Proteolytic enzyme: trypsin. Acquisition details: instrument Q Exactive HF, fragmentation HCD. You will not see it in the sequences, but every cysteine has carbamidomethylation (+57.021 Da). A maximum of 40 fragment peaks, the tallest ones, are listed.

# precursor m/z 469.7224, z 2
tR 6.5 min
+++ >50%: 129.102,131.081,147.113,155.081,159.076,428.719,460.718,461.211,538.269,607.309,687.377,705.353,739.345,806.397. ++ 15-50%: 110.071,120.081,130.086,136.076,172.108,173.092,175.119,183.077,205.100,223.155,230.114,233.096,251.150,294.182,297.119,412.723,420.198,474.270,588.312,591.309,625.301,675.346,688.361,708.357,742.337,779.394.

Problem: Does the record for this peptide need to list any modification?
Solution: Reportable modification: yes; oxidation on M6.

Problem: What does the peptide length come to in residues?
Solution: The peptide is 8 residues long.

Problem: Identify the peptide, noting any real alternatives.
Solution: QANSPM(ox)FK (confidence 99%)

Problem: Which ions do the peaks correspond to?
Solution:
- 120.081: immonium F
- 129.102: y1-H2O
- 130.086: y1-NH3
- 147.113: y1
- 172.108: a2
- 183.077: b2-NH3
- 294.182: y2
- 297.119: b3-NH3
- 460.718: prec-H2O(2+)
- 461.211: prec-NH3(2+)
- 474.270: y4-CH4SO
- 538.269: y4
- 625.301: y5
- 675.346: y6-CH4SO
- 739.345: y6
Further peaks fit a co-eluting peptide: SAATPAEYK/2 at m/z 469.23, with b2 159.076, b3 230.114, y5 607.309, y6 708.357, y7 779.394